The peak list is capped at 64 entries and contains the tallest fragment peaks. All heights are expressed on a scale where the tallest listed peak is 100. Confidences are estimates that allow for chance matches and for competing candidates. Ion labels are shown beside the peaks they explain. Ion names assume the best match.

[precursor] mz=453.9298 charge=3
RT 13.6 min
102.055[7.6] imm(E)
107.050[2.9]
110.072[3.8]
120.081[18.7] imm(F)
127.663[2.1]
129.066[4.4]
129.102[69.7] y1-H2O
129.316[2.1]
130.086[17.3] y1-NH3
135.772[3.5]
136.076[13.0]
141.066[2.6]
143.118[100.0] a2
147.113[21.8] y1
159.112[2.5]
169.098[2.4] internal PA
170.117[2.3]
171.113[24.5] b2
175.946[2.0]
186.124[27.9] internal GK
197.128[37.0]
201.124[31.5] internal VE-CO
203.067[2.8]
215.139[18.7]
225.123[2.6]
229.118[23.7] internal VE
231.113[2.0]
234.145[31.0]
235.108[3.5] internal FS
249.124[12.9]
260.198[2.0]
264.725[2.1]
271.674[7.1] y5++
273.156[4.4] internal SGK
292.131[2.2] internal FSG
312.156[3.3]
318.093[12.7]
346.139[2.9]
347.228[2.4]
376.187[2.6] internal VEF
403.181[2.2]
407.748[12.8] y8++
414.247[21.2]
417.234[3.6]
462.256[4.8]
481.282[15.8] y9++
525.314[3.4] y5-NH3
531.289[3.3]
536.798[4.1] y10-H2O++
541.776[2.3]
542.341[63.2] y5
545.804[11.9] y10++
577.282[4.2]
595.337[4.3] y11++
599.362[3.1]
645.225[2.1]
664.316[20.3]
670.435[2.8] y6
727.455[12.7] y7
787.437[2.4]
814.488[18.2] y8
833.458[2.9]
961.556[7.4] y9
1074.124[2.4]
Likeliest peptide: GIVEFSGKPAARK
Match confidence: near certain, 99%
Modified residues: none; Molecular formula: C61H102N18O17; Matched intensity: 68%; Bond coverage: 8 of 12; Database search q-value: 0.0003; Source protein: Non-POU domain-containing octamer-binding protein (Nono, Q99K48); Residues: 193-205

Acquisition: Species sampled: Mus musculus. The proteins underwent trypsin digestion. Fragmentation = HCD.